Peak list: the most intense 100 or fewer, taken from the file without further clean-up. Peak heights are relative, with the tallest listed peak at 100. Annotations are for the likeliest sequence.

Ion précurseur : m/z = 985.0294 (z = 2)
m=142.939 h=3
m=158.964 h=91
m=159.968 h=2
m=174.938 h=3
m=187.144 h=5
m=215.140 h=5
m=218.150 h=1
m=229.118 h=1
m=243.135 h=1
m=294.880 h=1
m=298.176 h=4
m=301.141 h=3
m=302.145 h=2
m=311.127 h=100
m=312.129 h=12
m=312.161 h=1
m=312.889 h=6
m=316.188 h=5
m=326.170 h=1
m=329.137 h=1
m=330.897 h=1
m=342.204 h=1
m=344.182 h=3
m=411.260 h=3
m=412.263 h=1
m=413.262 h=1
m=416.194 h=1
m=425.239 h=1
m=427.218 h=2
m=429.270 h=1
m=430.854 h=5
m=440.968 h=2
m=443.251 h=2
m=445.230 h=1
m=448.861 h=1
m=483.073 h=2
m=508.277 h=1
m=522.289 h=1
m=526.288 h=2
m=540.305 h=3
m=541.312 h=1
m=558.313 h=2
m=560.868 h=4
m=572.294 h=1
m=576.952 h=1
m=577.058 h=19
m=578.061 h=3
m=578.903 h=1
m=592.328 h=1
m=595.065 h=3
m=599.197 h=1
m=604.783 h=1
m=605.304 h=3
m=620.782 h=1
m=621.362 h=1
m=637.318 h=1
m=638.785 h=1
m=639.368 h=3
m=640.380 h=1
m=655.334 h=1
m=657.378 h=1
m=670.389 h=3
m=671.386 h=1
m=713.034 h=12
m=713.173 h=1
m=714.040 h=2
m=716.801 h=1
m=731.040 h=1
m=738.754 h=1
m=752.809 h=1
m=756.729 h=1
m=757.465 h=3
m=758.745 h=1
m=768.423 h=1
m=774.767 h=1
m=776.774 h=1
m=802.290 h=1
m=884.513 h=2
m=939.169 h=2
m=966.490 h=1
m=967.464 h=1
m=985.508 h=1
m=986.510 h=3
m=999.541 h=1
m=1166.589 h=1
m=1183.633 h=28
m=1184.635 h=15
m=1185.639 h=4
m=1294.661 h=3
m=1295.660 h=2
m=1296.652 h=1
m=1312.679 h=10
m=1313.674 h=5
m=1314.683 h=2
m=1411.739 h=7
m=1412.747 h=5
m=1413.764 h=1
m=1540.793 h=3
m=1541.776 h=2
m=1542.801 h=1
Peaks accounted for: none
Hits: unknown
Neutral mass: 1968.044 Da

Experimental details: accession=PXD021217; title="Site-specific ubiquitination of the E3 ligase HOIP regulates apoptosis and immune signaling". The sample was taken from Homo sapiens. The sample: strain: HEK293T; material: cells; extract: GST-linear TUBE pulldown, in-gel tryptic digest. Protein cleavage by trypsin. Instrument used: Q Exactive. Fragmentation used: HCD.